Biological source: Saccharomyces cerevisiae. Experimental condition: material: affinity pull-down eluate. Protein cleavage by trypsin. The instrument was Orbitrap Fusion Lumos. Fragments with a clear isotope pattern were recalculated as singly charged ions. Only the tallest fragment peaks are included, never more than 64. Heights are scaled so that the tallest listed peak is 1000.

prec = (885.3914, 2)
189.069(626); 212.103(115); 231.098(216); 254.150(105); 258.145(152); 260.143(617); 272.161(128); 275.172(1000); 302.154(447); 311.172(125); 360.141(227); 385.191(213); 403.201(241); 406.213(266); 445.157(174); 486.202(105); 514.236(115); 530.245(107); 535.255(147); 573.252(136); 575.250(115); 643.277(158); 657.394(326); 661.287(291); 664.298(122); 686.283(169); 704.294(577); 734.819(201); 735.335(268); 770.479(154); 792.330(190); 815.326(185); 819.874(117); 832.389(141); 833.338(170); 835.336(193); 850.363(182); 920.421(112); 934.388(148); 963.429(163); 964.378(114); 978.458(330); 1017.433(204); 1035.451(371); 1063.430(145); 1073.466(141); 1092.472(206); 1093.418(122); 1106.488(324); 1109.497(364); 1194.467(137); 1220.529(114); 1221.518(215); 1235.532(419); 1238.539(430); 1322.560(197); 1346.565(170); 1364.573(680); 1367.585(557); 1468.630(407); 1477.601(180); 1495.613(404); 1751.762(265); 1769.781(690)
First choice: MGLTEEMKDAEEMKQ
Match confidence: confident
Calculated monoisotopic mass: 1768.7682 Da | Precursor mass error: +0.1 ppm | Matched intensity: 76% | Bond coverage: 13 of 14 | From protein: Ribosome biogenesis ATPase RIX7 (RIX7, Q07844) | Protein's organism: Saccharomyces cerevisiae | Neutral mass: 1768.768 Da
Fragment annotation: y2+ +KQ at 275.172, y3+ +M at 406.213, y4+ +E at 535.255, y5+ +E at 664.298, y6+ +A at 735.335, y7+ +D at 850.363, y8+ +K at 978.458, y9+ +M at 1109.497, y10+ +E at 1238.539, y11+ +E at 1367.585, y12+ +T at 1468.630, y12++ at 734.819, y14++ +GL at 819.874, b2+ +MG at 189.069, b3+ +L at 302.154, b4+ +T at 403.201, b6+ +EE at 661.287, b7+ +M at 792.330, b8+ +K at 920.421, b9+ +D at 1035.451, b10+ +A at 1106.488, b11+ +E at 1235.532, b12+ +E at 1364.573, b13+ +M at 1495.613, y2-NH3+ at 258.145, y7-NH3+ at 833.338, y9-NH3+ at 1092.472, y10-H2O+ at 1220.529, y10-NH3+ at 1221.518, b4-H2O+ at 385.191, b5-H2O+ at 514.236, b6-H2O+ at 643.277, b9-H2O+ at 1017.433, b12-H2O+ at 1346.565, b13-H2O+ at 1477.601, precursor+ at 1769.781, TE internal at 231.098, GLT-H2O internal at 254.150, MK internal at 260.143, GLT internal at 272.161, TEE internal at 360.141, DAEE internal at 445.157